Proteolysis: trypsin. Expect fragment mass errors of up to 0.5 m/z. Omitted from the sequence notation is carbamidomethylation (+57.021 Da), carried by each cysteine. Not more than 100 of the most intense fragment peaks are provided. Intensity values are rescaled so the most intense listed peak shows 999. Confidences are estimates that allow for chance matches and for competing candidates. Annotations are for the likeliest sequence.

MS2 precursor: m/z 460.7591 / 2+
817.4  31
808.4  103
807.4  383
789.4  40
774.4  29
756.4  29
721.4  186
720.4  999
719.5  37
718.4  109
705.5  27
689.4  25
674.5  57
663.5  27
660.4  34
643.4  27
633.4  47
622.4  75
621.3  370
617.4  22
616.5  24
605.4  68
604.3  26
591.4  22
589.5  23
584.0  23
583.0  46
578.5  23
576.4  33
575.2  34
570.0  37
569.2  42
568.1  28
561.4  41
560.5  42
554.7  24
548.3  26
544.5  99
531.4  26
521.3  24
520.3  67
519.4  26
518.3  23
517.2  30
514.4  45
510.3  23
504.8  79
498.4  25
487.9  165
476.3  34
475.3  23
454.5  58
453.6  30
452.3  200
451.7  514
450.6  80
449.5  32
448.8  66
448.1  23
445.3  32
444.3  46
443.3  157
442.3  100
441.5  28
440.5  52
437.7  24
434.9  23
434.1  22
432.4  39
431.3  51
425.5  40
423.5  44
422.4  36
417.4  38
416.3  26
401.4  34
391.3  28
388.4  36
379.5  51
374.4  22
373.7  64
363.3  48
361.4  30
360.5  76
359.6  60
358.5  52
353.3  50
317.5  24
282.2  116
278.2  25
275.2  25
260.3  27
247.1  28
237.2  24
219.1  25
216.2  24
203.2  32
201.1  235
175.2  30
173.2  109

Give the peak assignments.
m/z 278.2: y(2)
m/z 391.3: y(3)
m/z 520.3: y(4)
m/z 621.3: y(5)
m/z 720.4: y(6)
m/z 807.4: y(7)
m/z 201.1: b(2)
m/z 643.4: b(6)
m/z 774.4: b(7)
m/z 604.3: y(5)-NH3
m/z 789.4: y(7)-H2O
m/z 282.2: b(3)-H2O
m/z 756.4: b(7)-H2O
m/z 173.2: a(2)
m/z 451.7: prec-H2O²⁺
m/z 521.3: y(4) isotope
m/z 622.4: y(5) isotope
m/z 721.4: y(6) isotope
m/z 808.4: y(7) isotope

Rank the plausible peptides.
1) ISVTELMK: very strong

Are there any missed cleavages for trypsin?
No site was missed.